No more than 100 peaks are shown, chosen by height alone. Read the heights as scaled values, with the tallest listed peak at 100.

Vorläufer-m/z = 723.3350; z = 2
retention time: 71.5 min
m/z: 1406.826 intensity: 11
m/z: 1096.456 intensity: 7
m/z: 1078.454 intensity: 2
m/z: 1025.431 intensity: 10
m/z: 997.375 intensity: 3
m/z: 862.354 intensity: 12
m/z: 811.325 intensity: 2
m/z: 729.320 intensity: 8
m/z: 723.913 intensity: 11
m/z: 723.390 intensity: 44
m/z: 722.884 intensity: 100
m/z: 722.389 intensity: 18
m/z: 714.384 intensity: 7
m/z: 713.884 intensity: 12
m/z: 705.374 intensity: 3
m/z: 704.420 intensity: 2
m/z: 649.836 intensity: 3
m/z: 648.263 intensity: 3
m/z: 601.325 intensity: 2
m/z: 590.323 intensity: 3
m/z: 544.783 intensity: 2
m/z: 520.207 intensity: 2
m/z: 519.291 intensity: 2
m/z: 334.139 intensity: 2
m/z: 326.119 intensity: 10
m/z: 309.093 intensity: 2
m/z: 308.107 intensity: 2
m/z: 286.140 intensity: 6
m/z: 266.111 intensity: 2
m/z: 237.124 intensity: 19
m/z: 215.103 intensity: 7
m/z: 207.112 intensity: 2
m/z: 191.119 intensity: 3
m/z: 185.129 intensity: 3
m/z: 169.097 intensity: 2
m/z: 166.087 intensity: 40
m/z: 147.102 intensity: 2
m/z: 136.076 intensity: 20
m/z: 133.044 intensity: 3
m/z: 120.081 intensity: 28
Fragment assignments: y1 at 166.087, F immonium at 120.081, Y immonium at 136.076, y2 at 237.124, b8 at 862.354, b9 at 1025.431, b2 at 215.103, b10 at 1096.456, b3 at 286.140, internal AI at 185.129, b10-H2O at 1078.454, internal DAF at 334.139
Proposed peptides:
1) VDAFGEDQYAIAF: 0.99
PTMs: none | Precursor error: +3.0 ppm | Bond coverage: 7 of 12 | Protein match: Proline iminopeptidase (pip, Q57F44) | Taxon: Brucella abortus | Order taken from the database: V1-D2, F4-Q8

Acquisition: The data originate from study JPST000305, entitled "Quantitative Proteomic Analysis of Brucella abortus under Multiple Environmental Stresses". The analysed material came from Brucella abortus. Recorded for this sample: strain: 104-M; material: cells. Protease used: trypsin. Instrument | Q Exactive.